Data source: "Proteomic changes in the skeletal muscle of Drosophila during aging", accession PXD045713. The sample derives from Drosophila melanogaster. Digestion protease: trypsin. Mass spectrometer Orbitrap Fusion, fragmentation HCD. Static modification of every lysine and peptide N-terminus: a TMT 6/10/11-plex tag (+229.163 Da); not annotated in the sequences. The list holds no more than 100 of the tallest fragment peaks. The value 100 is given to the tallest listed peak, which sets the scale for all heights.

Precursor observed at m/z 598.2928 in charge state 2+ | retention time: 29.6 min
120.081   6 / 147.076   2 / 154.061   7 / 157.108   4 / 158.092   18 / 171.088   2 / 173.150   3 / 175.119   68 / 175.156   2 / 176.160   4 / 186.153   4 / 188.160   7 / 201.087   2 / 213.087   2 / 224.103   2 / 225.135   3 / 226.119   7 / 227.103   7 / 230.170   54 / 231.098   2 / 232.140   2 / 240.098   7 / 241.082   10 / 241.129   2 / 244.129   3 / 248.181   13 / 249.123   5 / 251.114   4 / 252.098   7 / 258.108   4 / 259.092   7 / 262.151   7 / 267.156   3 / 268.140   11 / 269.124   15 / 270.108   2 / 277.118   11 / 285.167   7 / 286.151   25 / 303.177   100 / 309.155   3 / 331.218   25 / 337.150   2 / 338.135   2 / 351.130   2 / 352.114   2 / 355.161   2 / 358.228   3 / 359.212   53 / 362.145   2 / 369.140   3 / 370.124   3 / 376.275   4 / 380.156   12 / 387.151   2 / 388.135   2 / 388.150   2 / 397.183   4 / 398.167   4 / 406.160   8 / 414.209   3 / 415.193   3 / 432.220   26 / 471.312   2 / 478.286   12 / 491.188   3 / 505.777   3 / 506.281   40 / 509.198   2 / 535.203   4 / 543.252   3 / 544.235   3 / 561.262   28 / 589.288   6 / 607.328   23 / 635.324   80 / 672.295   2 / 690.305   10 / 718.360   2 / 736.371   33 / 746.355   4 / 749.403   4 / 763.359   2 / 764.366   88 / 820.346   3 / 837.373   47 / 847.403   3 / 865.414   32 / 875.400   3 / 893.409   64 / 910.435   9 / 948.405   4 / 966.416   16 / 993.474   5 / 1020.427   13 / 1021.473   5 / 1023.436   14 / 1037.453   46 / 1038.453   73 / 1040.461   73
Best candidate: EFEEEQR, very strong
Theoretical neutral mass: 1194.5720 Da | Error: -0.8 ppm | Intensity explained: 69% | Backbone bonds with an ion: 6 of 6 | Neutral mass: 1194.571 Da | Residues the ladder does not order: none
Peak identities:
imm F	120.081
y(1)-H2O	157.108
y(1)-NH3	158.092
y(1)	175.119
whole tag	230.170
int(EE-CO)	231.098
int(EQ-H2O)	240.098
int(EE-H2O)	241.082
int(FE-CO)	249.123
int(EQ)	258.108
int(EE)	259.092
int(FE)	277.118
y(2)-H2O	285.167
y(2)-NH3	286.151
y(2)	303.177
a(1)	331.218
b(1)	359.212
int(EEQ-H2O)	369.140
int(EEE-H2O)	370.124
int(EEQ)	387.151
int(EEE)	388.135
int(FEE-H2O)	388.150
int(FEE)	406.160
y(3)-H2O	414.209
y(3)-NH3	415.193
y(3)	432.220
a(2)	478.286
b(2)	506.281
int(FEEE)	535.203
y(4)-H2O	543.252
y(4)-NH3	544.235
y(4)	561.262
parent-H2O^2	589.288
a(3)	607.328
b(3)	635.324
y(5)-H2O	672.295
y(5)	690.305
a(4)	736.371
b(4)-H2O	746.355
b(4)	764.366
y(6)-NH3	820.346
y(6)	837.373
a(5)	865.414
b(5)-H2O	875.400
b(5)	893.409
a(6)	993.474
b(6)	1021.473